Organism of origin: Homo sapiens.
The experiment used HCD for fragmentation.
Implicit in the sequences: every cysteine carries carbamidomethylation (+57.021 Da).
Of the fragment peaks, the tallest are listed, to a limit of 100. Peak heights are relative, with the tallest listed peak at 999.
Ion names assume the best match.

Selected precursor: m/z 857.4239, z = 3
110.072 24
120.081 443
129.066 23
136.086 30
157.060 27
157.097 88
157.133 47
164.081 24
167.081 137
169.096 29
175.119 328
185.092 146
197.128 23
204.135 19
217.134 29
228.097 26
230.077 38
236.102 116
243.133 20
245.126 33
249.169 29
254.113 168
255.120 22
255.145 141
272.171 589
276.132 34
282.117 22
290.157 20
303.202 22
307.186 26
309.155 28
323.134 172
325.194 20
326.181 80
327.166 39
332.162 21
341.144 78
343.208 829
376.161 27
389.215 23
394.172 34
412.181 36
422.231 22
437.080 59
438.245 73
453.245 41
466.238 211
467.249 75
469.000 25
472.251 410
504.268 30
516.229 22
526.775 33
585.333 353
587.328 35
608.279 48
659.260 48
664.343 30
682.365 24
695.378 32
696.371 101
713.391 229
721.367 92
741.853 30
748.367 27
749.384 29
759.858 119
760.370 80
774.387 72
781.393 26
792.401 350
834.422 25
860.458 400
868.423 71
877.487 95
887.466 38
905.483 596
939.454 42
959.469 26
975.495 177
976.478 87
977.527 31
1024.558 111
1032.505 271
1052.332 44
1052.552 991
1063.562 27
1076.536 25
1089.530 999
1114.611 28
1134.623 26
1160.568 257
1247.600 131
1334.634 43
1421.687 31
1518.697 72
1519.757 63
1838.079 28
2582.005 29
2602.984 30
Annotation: 175.119 y1 +R | 272.171 y2 +P | 343.208 y3 +A | 472.251 y4 +E | 585.333 y5 +L | 713.391 y6 +Q | 860.458 y7 +F | 975.495 y8 +D | 1032.505 y9 +G | 1089.530 y10 +G | 1160.568 y11 +A | 1247.600 y12 +S | 1334.634 y13 +S | 1421.687 y14 +S | 1518.697 y15 +P | 759.858 y15²⁺ | 466.238 b5 | 664.343 b7 +PT | 792.401 b8 +Q | 905.483 b9 +I | 453.245 b9²⁺ | 1052.552 b10 +F | 526.775 b10²⁺ | 255.145 y2-NH3 | 326.181 y3-NH3 | 695.378 y6-H2O | 696.371 y6-NH3 | 774.387 b8-H2O | 887.466 b9-H2O | 157.133 a2 | 438.245 a5 | 877.487 a9 | 1024.558 a10 | 129.066 internal-AG | 157.097 internal-PS-CO | 167.081 internal-PS-H2O | 169.096 internal-AP | 185.092 internal-PS | 217.134 internal-FP-CO | 230.077 internal-GGD | 243.133 internal-LE | 245.126 internal-FP | 276.132 internal-FQ | 282.117 internal-SGH | 309.155 internal-PTQ-H2O | 327.166 internal-PTQ | 332.162 internal-FPS | 389.215 internal-QIF | 110.072 imm. H | 120.081 imm. F
Matches: {"ALSGHPTQIFPSSSAGGDFQLEAPR": 0.99}
Modifications: none
Precursor mass error: -2.4 ppm
Share of listed intensity explained: 81%
Cleavages seen: 19 of 24
From protein: Zinc finger protein 169 (ZNF169, Q14929)
Residues: 111-135
Protein's organism: Homo sapiens